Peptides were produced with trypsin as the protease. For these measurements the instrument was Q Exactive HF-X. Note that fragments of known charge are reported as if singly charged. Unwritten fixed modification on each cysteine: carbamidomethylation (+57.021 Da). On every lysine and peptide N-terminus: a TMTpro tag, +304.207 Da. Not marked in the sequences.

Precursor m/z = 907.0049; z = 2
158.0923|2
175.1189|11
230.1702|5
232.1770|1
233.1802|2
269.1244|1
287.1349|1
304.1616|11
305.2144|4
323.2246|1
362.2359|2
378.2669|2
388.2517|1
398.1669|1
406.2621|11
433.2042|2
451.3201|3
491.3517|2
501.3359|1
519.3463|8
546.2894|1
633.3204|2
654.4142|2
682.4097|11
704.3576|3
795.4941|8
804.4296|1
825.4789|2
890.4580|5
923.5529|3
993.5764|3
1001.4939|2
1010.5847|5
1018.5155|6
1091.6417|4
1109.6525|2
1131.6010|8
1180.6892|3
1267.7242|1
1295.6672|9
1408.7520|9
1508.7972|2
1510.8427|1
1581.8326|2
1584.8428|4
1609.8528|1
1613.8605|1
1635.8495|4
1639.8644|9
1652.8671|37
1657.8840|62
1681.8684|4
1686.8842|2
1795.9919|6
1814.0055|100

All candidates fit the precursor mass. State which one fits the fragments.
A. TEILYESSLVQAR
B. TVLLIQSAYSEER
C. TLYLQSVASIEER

C, which is TLYLQSVASIEER. The b and y ion matches total 2 for A, 4 for B and 18 for C.

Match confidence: 99%
Marked peaks:
ion	m/z
y1-NH3	158.0923
y1	175.1189
y2-NH3	287.1349
y2	304.1616
cleaved tag	305.2144
a1	378.2669
b1	406.2621
y3	433.2042
a2	491.3517
b2-H2O	501.3359
b2	519.3463
y4	546.2894
y5	633.3204
a3	654.4142
b3	682.4097
y6	704.3576
b4	795.4941
y8	890.4580
b5	923.5529
y9-NH3	1001.4939
b6	1010.5847
y9	1018.5155
b7-H2O	1091.6417
b7	1109.6525
y10	1131.6010
b8	1180.6892
b9	1267.7242